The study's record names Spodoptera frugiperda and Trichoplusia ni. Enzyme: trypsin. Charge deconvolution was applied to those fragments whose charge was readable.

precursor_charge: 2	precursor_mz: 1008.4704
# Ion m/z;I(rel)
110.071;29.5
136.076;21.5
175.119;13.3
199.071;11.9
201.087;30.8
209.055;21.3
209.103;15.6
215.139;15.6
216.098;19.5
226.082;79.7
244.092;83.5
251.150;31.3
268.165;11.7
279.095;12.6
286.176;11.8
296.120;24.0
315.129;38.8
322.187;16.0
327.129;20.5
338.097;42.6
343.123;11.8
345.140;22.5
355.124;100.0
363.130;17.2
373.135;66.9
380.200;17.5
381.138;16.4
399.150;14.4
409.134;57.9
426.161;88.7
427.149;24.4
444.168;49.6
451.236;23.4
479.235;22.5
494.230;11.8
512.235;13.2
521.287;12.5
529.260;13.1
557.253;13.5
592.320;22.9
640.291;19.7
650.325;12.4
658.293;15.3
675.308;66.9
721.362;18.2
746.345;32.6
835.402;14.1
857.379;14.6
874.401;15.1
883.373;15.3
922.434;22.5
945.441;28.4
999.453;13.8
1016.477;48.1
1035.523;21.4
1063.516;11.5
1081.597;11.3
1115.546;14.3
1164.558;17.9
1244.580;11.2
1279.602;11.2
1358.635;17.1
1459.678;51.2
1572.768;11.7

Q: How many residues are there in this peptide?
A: Residue count: 18.

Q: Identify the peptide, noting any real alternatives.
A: ENEAITNEVAAQAHLENY (0.99)

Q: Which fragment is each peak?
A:
110.071,Imm-H
136.076,Imm-Y
201.087,int. EA
209.103,int. AH
215.139,int. IT
216.098,a_2
226.082,b_2-H2O
244.092,b_2
251.150,int. HL
268.165,int. AIT-H2O
279.095,y_2-NH3
286.176,int. AIT
296.120,y_2
315.129,int. NEA
322.187,int. AHL
345.140,a_3
355.124,b_3-H2O
373.135,b_3
426.161,b_4-H2O
427.149,b_4-NH3
444.168,b_4
529.260,a_5
557.253,b_5
640.291,b_6-H2O
675.308,y_5
746.345,y_6
857.379,y_7-NH3
874.401,y_7
883.373,b_8-H2O
945.441,y_8
999.453,prec-H2O²⁺
1016.477,y_9
1115.546,y_10
1244.580,y_11
1358.635,y_12
1459.678,y_13
1572.768,y_14

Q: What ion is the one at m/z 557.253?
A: Peak m/z 557.253 -> b_5: the first 5 residues (ENEAI), charge 1+.

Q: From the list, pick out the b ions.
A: b2, b3, b4 and b5.

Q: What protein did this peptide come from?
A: Vta1 (Vta1, A0A3S8NFU3, Spodoptera frugiperda), residues 75 to 92; the same sequence is also encoded elsewhere (other genes: 2).